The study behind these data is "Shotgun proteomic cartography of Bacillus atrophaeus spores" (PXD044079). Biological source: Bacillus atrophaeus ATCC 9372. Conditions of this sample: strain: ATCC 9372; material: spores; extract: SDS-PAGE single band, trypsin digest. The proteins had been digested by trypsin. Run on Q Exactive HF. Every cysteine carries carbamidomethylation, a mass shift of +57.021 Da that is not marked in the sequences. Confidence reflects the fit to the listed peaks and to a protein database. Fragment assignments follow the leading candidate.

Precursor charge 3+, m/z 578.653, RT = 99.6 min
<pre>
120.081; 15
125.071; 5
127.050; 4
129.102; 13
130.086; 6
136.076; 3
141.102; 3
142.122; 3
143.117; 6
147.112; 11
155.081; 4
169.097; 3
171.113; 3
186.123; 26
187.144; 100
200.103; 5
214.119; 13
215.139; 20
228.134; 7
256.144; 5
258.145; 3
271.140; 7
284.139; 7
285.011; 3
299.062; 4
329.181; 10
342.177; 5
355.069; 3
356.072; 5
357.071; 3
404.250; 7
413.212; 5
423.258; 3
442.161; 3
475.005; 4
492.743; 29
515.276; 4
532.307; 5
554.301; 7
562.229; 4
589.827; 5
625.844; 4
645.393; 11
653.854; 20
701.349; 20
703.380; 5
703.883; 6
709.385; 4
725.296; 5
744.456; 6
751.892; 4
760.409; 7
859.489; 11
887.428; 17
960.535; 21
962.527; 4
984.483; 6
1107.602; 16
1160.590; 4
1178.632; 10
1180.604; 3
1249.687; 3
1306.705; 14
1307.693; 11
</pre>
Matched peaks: 187.14 a2; 186.12 internal NV-CO; 960.54 y8; 215.14 b2; 653.85 y12 2+; 1107.60 y9; 120.08 imm(F); 1306.71 y12; 129.10 y1-H2O; 214.12 internal NV; 859.49 y7; 645.39 y5; 147.11 y1; 1178.63 y10; 329.18 b3; 228.13 internal LN; 760.41 y14 2+; 404.25 y3; 554.30 y9 2+; 271.14 internal NVG; 744.46 y6; 703.88 y13 2+ 13C; 130.09 y1-NH3; 703.38 y13 2+; 200.10 internal GAA; 532.31 y4; 342.18 internal NVGA; 589.83 y10 2+; 515.28 y4-NH3; 751.89 y14-NH3 2+; 258.15 y2-H2O; 1249.69 y11
Likeliest peptide: TLNVGAAFTDVLQKEK
Conf.: confident, 99%
Other possibilities: none found
Modifications: none; Formula: C77H128N20O25; Monoisotopic mass: 1732.9359 Da; Share of listed intensity explained: 68%; Backbone bonds with an ion: 13 of 15; From protein: OxdC1 (BATR1942_09125, A0ABM5LXZ9); Protein positions: 366-381; Organism: Bacillus atrophaeus; Observed mass: 1732.937 Da; Order not shown by the fragments: T1-L2, K14-E15